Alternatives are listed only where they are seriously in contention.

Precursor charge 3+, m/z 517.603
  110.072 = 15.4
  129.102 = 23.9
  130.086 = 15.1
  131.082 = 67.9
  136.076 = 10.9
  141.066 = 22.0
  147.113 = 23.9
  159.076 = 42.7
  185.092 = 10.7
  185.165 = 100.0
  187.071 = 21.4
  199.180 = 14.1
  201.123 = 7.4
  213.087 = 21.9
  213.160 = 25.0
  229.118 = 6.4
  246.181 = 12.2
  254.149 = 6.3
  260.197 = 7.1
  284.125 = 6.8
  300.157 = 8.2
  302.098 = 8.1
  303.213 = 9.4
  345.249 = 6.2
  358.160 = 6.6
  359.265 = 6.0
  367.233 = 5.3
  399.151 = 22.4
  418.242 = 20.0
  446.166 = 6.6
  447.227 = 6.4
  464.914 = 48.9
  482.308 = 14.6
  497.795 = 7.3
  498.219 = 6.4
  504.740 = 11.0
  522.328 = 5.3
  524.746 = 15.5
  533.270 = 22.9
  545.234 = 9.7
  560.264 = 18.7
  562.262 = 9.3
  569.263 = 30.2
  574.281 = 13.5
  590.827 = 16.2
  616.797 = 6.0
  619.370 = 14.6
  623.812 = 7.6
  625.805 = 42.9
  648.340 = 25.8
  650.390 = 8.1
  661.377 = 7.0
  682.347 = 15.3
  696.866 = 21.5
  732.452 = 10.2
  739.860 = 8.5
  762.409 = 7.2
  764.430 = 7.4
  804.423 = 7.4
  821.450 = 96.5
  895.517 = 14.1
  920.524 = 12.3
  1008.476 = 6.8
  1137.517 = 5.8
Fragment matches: 131.08 = a2; 464.91 = y12+++; 159.08 = b2; 648.34 = y11++; 147.11 = y1; 129.10 = y1-H2O; 399.15 = internal PDAD; 141.07 = b2-H2O; 696.87 = y12++; 590.83 = y10++; 110.07 = immonium H; 130.09 = y1-NH3; 482.31 = y4; 619.37 = y5; 895.52 = y7; 246.18 = y2; 136.08 = immonium Y; 732.45 = y6; 302.10 = internal DAD; 497.80 = y8++; 284.13 = internal APD; 498.22 = internal PDADV; 345.25 = y3
Likeliest peptide: SAPDADVYLHHVVK
Confidence: 99%
Close rivals: none in contention
Mods: none
Elemental formula: C70H107N19O21
Intensity explained: 41%
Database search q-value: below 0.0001
Taxon: Paracoccus denitrificans
Measured neutral mass: 1549.787 Da
Order not fixed by the main ion series: S1-A2, A5-D6
Probably mixed in: LVGNGAYVLK/2 at m/z 517.31, with 213.16 = b2; 260.20 = y2; 359.27 = y3; 522.33 = y4; 650.39 = y6; 764.43 = y7; 821.45 = y8; 920.52 = y9

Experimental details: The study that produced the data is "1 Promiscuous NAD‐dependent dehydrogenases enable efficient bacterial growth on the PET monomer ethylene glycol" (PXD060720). The sample was sourced from Paracoccus denitrificans SD1. Sample conditions: material: cells. The protease used was trypsin. Instrument and fragmentation method: Orbitrap Exploris 480, HCD.